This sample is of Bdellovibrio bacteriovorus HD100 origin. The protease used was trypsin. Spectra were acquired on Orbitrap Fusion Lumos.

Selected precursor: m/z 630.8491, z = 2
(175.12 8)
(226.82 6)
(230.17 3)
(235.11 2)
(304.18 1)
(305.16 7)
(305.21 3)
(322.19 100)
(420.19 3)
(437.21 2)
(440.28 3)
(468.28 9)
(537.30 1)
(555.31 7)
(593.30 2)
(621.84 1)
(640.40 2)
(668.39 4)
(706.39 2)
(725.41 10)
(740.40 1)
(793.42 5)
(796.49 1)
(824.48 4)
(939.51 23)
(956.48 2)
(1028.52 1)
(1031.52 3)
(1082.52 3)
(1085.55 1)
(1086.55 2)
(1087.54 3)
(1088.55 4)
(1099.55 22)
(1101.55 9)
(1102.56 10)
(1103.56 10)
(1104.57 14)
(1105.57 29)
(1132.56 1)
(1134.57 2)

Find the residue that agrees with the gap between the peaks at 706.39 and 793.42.
The match is serine (S): gap 87.03, residue mass 87.03.

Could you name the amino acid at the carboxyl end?
Arginine (R).

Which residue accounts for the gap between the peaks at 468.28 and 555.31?
With a residue mass of 87.03, serine (S) matches the gap of 87.03.

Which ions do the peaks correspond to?
y1 +R (175.12), y2 +F (322.19), y3 +D (437.21), y5 +GV (593.30), y6 +L (706.39), y7 +S (793.42), b1 +(+304.21)-Y (468.28), b2 +S (555.31), b3 +L (668.39), b4 +G (725.41), b5 +V (824.48), b6 +D (939.51), y2-H2O (304.18), y2-NH3 (305.16), y3-NH3 (420.19), b2-H2O (537.30), a1 (440.28), a3 (640.40), a5 (796.49), parent-H2O++ (621.84), cleaved tag (305.21)

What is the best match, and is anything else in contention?
(+304.21)-YSLGVDFR
Certainty: almost certain

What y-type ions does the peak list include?
y1, y2, y3, y5, y6 and y7.

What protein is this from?
Outer membrane protein beta-barrel domain-containing protein (Bd1542, Q6MMT1), residues 350 to 357.